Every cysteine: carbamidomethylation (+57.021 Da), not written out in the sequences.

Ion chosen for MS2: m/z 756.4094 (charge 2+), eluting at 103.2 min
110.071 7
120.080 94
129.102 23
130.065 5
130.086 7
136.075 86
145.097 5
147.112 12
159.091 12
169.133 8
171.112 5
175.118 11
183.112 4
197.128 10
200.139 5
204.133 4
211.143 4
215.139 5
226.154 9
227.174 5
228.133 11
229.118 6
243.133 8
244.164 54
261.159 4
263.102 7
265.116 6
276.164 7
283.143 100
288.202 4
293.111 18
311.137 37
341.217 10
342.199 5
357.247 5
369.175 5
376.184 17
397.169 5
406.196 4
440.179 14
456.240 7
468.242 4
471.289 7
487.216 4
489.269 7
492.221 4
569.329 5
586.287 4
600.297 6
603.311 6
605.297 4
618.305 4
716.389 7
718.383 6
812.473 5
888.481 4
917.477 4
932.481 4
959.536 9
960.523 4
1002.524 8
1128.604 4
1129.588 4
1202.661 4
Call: FYELFDLLNIPK
Probability correct: 99%
Molecular formula: C75H110N14O19
Cleavages seen: 6 of 11
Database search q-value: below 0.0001
Measured neutral mass: 1510.804 Da
Residues the ladder does not order: F1-Y2, L4-L8
Ion assignments: 147.112 = y1; 244.164 = y2; 357.247 = y3; 471.289 = y4; 311.137 = b2; 440.179 = b3; 129.102 = y1-H2O; 130.086 = y1-NH3; 226.154 = y2-H2O; 283.143 = a2; 200.139 = int(LN-CO); 211.143 = int(IP); 215.139 = int(EL-CO); 227.174 = int(LL); 228.133 = int(LN); 229.118 = int(DL); 243.133 = int(EL); 261.159 = int(LF); 263.102 = int(FD); 265.116 = int(YE-CO); 293.111 = int(YE); 341.217 = int(LLN); 342.199 = int(DLL); 376.184 = int(LFD); 406.196 = int(YEL); 456.240 = int(DLLN); 489.269 = int(LFDL); 120.080 = Imm-F; 136.075 = Imm-Y

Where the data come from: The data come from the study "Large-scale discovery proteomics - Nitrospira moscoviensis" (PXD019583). Organism(s): Nitrospira moscoviensis. Conditions of this sample: run type: fraction series; strain: M-1; genome: NZ_CP011801.1; material: cells; medium: NOB mineral salts medium with nitrite; setting: membrane bioreactor, steady state; extract: soluble protein fraction, high pH reversed-phase fractionated; fraction: high pH fraction 6. The protein sample was treated with trypsin for digestion. Acquired on Q Exactive.